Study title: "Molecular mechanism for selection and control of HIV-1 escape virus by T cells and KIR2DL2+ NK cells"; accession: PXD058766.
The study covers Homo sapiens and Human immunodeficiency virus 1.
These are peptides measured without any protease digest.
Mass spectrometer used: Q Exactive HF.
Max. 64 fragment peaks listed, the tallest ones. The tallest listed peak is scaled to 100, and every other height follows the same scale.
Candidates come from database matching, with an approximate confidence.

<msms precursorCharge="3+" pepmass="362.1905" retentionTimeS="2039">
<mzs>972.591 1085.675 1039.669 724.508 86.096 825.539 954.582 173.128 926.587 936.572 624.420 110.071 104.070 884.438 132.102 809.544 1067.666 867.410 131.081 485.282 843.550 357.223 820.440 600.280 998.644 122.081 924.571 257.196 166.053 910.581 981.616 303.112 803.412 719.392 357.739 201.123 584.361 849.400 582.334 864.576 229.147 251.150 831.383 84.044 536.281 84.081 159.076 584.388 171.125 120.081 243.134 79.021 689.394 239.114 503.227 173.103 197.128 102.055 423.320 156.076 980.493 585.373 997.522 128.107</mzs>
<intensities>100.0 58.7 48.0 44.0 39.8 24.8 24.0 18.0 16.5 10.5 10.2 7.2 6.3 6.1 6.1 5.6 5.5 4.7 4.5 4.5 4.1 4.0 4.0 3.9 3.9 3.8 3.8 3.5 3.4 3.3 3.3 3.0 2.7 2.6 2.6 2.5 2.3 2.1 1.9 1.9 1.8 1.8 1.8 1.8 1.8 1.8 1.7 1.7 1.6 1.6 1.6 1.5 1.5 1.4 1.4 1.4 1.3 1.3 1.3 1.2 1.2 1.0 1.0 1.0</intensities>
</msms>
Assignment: SIRQPSLHM(ox)
P(correct): 0.99
Molecular formula: C45H77N15O14S
Calculated monoisotopic mass: 1083.5495 Da
Error: +0.1 ppm
Intensity explained: 21%
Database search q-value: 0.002
Protein's organism: Homo sapiens
Neutral mass: 1083.550 Da
Residues whose order the peaks leave open: S6-L7
Fragment ions: 84.044 imm Q-NH3 | 86.096 imm L/I | 102.055 y1-CH4SO+ | 110.071 imm H | 166.053 y1+ | 173.128 a2+ | 201.123 b2+ | 239.114 y2-CH4SO+ | 303.112 y2+ | 357.223 b3+ | 485.282 b4+ | 503.227 y4+ | 536.281 y5-CH4SO+ | 582.334 b5+ | 600.280 y5+ | 820.440 y7-CH4SO+ | 867.410 y7-NH3+ | 884.438 y7+ | 980.493 y8-NH3+ | 997.522 y8+